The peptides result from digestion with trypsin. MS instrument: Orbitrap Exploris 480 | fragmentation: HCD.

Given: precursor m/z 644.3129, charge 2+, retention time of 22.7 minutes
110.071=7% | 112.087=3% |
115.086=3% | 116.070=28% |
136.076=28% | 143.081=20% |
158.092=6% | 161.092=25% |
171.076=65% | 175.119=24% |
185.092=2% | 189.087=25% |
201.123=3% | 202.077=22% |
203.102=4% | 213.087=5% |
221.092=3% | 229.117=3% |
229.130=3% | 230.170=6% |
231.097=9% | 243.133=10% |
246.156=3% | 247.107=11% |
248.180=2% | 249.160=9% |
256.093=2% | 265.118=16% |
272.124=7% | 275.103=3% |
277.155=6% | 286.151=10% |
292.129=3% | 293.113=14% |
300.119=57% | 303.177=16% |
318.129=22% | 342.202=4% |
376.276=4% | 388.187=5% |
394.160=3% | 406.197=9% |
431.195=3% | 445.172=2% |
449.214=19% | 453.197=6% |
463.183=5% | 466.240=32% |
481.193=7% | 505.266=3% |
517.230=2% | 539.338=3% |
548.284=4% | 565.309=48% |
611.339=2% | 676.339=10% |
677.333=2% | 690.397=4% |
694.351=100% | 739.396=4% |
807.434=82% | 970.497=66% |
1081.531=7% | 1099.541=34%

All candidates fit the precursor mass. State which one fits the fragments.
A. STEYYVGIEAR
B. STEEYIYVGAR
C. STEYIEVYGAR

C, i.e. STEYIEVYGAR. The b and y ions that match come to 8 for A, 8 for B and 12 for C.

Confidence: near certain, 99%
Ions assigned:
112.087 → imm(R-NH3)
136.076 → imm(Y)
158.092 → y1-NH3+
161.092 → a2+
171.076 → b2-H2O+
175.119 → y1+
189.087 → b2+
201.123 → int. EV-CO
203.102 → int. TE-CO
213.087 → int. TE-H2O
221.092 → int. YG
229.117 → int. EV
229.130 → y2-NH3+
231.097 → int. TE
243.133 → int. IE
246.156 → y2+
249.160 → int. YI-CO
265.118 → int. EY-CO
275.103 → int. EY-H2O
277.155 → int. YI
286.151 → y3-NH3+
292.129 → int. YGA
293.113 → int. EY
300.119 → b3-H2O+
303.177 → y3+
318.129 → b3+
342.202 → int. IEV
388.187 → int. EYI-H2O
394.160 → int. TEY
406.197 → int. EYI
449.214 → y4-NH3+
453.197 → a4+
463.183 → b4-H2O+
466.240 → y4+
481.193 → b4+
505.266 → int. YIEV
548.284 → y5-NH3+
565.309 → y5+
676.339 → y6-H2O+
694.351 → y6+
807.434 → y7+
970.497 → y8+
1081.531 → y9-H2O+
1099.541 → y9+